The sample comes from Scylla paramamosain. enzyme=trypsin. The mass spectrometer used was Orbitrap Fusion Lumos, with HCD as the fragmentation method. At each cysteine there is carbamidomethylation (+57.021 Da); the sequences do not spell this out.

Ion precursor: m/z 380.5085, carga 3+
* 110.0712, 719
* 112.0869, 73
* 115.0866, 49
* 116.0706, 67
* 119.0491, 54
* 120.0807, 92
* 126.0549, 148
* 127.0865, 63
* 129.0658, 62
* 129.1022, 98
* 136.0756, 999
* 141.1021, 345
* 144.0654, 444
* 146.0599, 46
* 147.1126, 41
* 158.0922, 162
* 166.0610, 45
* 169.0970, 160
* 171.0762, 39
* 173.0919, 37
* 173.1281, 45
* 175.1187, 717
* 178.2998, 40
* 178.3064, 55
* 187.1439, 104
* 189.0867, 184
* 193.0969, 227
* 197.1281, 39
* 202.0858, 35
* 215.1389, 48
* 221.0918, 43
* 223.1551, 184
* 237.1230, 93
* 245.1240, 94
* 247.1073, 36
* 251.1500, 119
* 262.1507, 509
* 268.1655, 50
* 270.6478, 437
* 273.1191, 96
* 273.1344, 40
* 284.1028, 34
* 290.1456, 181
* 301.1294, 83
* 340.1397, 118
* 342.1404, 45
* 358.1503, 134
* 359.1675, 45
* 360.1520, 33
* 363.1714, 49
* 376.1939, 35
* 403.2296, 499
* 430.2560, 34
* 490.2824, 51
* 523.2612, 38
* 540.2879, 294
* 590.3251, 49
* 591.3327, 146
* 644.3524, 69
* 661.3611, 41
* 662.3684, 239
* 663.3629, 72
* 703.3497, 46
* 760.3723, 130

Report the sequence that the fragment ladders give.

Precursor: m/z 380.5085; charge: 3+; neutral mass: 1138.504 Da.

Reading from the C-terminal end, the y series starts at water plus a proton (19.018):
y1 175.1187: +156.1009 = R
y2 290.1456: +115.0269 = D
y3 403.2296: +113.0840 = L/I
y4 540.2879: +137.0583 = H
y5 703.3497: +163.0618 = Y
y6 760.3723: +57.0226 = G
Last y -> MH+ (whole peptide): 379.14 = residues not identified by this step

Combined: <379.14>GYHLDR. These steps give only the mass of each gap. Leu and Ile weigh the same, so both are written L.

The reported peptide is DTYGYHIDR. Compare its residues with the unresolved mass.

379.14: DTY, 379.138 by calculation
Calculated mass 1138.504 Da; observed 1138.504 Da.

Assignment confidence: 0.99
Ion assignments: imm(H) (110.0712); imm(R-NH3) (112.0869); imm(Y) (136.0756); y_1-NH3 (158.0922); y_1 (175.1187); a_2 (189.0867); internal YG-CO (193.0969); internal YG (221.0918); internal HI-CO (223.1551); internal HI (251.1500); y_4(2+) (270.6478); y_2-NH3 (273.1191); internal YH-CO (273.1344); y_2 (290.1456); internal YH (301.1294); internal GYH (358.1503); y_3 (403.2296); y_4-NH3 (523.2612); y_4 (540.2879); y_5 (703.3497); y_6 (760.3723)